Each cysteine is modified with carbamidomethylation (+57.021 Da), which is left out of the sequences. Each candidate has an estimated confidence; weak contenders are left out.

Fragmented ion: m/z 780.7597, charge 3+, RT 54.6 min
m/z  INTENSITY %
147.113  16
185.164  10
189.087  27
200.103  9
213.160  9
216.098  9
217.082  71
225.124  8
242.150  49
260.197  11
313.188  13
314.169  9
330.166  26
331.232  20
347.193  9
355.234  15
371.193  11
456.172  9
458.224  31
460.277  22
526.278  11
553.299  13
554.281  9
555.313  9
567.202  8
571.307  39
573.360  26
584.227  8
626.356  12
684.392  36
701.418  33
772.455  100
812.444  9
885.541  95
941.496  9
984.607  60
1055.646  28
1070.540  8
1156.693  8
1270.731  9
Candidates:
* SELQLLQEENTAVLAQLEALK (very high)
Calculated monoisotopic mass: 2339.2584 Da
Share of listed intensity explained: 92%
Bonds covered: 19 of 20
Protein: Envoplakin (EVPL, E1B9N6)
Location: 1031-1051
Organism: Bos taurus
Order not fixed by the main ion series: S1-E2
Fragment matches: 147.113: y1; 185.164: int VL-CO; 189.087: a2; 200.103: int AQ; 213.160: int VL; 216.098: int NT; 217.082: b2; 242.150: int LQ; 260.197: y2; 313.188: int LAQ; 314.169: int LEA; 330.166: b3; 331.232: y3; 355.234: int LQL; 371.193: int ELQ; 458.224: b4; 460.277: y4; 553.299: b5-H2O; 554.281: b5-NH3; 571.307: b5; 573.360: y5; 684.392: b6; 701.418: y6; 772.455: y7; 812.444: b7; 885.541: y8; 941.496: b8; 984.607: y9; 1055.646: y10; 1070.540: b9; 1156.693: y11; 1270.731: y12

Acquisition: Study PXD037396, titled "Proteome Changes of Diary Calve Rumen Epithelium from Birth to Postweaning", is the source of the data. Sample species: Bos taurus. Experimental condition: strain: Holstein; material: rumen epithelium. The enzyme used for digestion was trypsin. Mass spectrometer: Q Exactive HF. Fragmentation method: HCD.